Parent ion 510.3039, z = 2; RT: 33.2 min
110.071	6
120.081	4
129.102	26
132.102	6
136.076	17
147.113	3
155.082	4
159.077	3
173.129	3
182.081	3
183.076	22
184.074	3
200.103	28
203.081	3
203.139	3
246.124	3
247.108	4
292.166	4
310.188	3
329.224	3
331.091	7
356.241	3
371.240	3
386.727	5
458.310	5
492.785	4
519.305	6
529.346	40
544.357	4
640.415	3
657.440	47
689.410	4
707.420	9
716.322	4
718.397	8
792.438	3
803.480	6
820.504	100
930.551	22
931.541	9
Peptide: AQYKARVAL (99%)
Mods: none
Formula: C46H78N14O12
Bonds covered: 7 of 8
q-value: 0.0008
Protein match: Ataxin-2 (ATXN2, Q99700)
Position in protein: 452-460
Organism: Homo sapiens
Observed mass: 1018.593 Da
Residues whose order the peaks leave open: A1-Q2
What each peak is:
132.102 y(1)
136.076 Imm-Y
183.076 b(2)-NH3
200.103 b(2)
203.139 y(2)
292.166 internal YK
329.224 y(6)++
356.241 internal KAR
458.310 y(4)
519.305 internal YKAR
529.346 y(5)
640.415 y(6)-NH3
657.440 y(6)
718.397 b(6)
803.480 y(7)-NH3
820.504 y(7)
931.541 y(8)-NH3

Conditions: The sample was sourced from Homo sapiens. Conditions of this sample: material: lung tumor tissue; clinical group: non-small cell lung carcinoma; extract: MHC class I immunoprecipitation (W6/32), eluted peptides. The experiment did not involve protease digestion of the sample. The data come from orbitrap.